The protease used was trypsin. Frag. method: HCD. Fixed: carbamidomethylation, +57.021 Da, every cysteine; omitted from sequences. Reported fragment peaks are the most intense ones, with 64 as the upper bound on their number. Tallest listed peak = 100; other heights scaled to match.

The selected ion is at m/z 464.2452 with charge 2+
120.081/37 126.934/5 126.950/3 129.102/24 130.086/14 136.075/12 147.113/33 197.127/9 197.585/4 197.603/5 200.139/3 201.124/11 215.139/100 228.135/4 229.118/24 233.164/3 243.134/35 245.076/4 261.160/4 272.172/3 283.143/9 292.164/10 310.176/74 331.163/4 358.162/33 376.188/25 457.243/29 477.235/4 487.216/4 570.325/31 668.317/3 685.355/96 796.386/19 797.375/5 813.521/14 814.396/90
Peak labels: y1 +K = 147.11, y2 +Y = 310.18, y3 +F = 457.24, y4 +I = 570.33, y5 +D = 685.36, y6 +E = 814.40, b2 +LE = 243.13, b3 +D = 358.16, y1-18 = 129.10, y1-17 = 130.09, y2-18 = 292.16, y6-18 = 796.39, y6-17 = 797.38, a2 = 215.14, int DI-28 = 201.12, int DI = 229.12, int IF-28 = 233.16, int ED = 245.08, int IF = 261.16, int DIF = 376.19, F immonium = 120.08, Y immonium = 136.08
Proposed sequence: LEDIFYK (70%); LEDLFYK (30%)
These differ only by I and L, which have the same mass.